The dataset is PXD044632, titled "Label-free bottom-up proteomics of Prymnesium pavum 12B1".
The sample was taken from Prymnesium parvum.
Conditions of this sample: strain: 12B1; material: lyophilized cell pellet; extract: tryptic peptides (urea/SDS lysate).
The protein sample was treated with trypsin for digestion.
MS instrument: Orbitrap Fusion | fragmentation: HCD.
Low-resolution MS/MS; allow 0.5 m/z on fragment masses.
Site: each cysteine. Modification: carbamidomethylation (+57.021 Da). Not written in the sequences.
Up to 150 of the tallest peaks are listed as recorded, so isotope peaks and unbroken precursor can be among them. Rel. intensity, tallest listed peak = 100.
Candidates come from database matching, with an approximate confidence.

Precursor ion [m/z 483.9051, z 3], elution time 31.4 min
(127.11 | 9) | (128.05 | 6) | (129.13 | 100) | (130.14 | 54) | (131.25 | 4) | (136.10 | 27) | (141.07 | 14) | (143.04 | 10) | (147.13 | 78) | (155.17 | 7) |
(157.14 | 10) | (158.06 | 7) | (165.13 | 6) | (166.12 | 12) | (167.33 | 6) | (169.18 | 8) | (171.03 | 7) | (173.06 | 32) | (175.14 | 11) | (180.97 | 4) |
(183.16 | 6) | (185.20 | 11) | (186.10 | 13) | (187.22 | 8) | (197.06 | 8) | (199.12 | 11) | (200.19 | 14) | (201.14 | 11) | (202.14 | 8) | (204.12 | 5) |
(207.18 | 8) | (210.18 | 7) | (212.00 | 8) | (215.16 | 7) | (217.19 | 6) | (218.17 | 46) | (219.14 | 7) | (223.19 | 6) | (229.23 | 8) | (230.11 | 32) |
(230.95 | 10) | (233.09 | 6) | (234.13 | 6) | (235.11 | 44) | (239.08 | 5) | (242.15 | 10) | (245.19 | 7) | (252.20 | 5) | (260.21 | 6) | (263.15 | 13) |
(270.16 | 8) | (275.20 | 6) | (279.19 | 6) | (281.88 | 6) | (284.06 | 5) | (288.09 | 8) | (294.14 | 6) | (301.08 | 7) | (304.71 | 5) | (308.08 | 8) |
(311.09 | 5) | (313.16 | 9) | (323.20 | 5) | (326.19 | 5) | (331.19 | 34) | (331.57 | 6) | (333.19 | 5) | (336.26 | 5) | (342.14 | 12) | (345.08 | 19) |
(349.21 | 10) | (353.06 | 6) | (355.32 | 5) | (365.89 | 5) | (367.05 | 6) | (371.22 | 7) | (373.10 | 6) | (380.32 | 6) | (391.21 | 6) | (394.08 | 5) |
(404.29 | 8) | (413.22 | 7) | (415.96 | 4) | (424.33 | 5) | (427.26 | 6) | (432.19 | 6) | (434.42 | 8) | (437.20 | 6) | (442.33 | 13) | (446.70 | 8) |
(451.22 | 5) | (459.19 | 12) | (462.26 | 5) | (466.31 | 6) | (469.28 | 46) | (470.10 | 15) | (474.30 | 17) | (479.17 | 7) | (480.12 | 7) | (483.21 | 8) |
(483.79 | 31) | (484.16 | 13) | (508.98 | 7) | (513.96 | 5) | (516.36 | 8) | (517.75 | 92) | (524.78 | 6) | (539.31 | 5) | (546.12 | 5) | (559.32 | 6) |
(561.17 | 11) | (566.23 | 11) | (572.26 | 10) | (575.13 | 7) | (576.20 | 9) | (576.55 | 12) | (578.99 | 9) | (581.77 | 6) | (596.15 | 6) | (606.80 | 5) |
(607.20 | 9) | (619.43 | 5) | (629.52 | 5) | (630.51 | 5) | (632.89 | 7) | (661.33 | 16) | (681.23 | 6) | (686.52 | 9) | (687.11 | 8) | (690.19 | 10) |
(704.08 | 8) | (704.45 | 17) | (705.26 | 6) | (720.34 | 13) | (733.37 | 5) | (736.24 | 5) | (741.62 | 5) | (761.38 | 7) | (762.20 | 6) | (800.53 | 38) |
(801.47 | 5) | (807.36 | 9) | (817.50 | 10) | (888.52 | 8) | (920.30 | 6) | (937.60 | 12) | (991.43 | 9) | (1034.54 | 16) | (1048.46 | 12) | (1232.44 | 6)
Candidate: AGGDDPHNNLQLAK (0.99)
Mods: none
Formula: C60H96N20O22
Monoisotopic mass: 1448.7008 Da
Error: -5.1 ppm
Cleavages seen: 13 of 13
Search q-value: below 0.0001
Fragment ions:
m/z 129.13: b_2
m/z 147.13: y_1
m/z 166.12: y_3^2
m/z 186.10: b_3
m/z 200.19: y_2-18
m/z 218.17: y_2
m/z 230.11: y_4^2
m/z 301.08: b_4
m/z 313.16: y_3-18 or y_8^3
m/z 331.19: y_3
m/z 459.19: y_4
m/z 469.28: y_8^2
m/z 517.75: y_9^2
m/z 572.26: y_5
m/z 661.33: y_12^2
m/z 686.52: y_6
m/z 690.19: y_13^2
m/z 800.53: y_7
m/z 801.47: y_7 M+1
m/z 937.60: y_8
m/z 991.43: b_10
m/z 1034.54: y_9